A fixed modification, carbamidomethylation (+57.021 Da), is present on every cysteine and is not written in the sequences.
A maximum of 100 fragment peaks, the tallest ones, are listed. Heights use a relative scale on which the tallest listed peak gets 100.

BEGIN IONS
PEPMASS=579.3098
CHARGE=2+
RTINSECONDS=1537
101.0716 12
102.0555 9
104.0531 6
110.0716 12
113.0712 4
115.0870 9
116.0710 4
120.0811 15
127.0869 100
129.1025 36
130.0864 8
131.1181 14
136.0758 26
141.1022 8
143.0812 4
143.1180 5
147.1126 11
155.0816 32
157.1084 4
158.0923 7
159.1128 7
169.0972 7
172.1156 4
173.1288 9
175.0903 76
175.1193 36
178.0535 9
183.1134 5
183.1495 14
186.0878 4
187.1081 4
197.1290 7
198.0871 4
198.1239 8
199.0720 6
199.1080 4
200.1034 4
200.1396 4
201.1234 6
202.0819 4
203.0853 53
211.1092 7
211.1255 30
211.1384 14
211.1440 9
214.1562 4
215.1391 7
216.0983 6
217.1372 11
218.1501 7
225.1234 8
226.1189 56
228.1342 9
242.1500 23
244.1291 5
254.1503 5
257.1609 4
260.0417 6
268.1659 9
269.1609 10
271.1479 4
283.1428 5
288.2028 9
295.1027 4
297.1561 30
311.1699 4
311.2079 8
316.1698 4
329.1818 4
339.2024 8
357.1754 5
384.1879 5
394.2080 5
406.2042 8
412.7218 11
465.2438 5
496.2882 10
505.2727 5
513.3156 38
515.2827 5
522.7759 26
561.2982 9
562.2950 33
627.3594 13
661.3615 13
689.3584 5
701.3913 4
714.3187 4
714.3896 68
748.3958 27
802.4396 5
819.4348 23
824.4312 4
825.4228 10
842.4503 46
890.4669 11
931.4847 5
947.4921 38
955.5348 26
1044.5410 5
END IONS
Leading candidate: AMIQSNPQLR
Probability correct: 99%
Mods: none | Formula: C48H84N16O15S | Precursor error: +2.4 ppm | Explained intensity: 33% | Bonds covered: 7 of 9 | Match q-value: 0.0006
Matched peaks: Q immonium (101.0716) | M immonium (104.0531) | y1-H2O (157.1084) | y1-NH3 (158.0923) | a2 (175.0903) | y1 (175.1193) | b2 (203.0853) | y2 (288.2028) | int. IQS-H2O (311.1699) | b3 (316.1698) | int. IQS (329.1818) | int. PQL (339.2024) | y7-H2O++ (412.7218) | y4-NH3 (496.2882) | y4 (513.3156) | y5 (627.3594) | y6 (714.3896) | y7-H2O (824.4312) | y7-NH3 (825.4228) | y7 (842.4503) | y8 (955.5348)

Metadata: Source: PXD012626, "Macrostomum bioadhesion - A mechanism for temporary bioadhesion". The sample analysed here came from Macrostomum lignano. Conditions of this sample: strain: DV1. Protease used: trypsin. For these measurements the instrument was Q Exactive and fragmentation was done by HCD.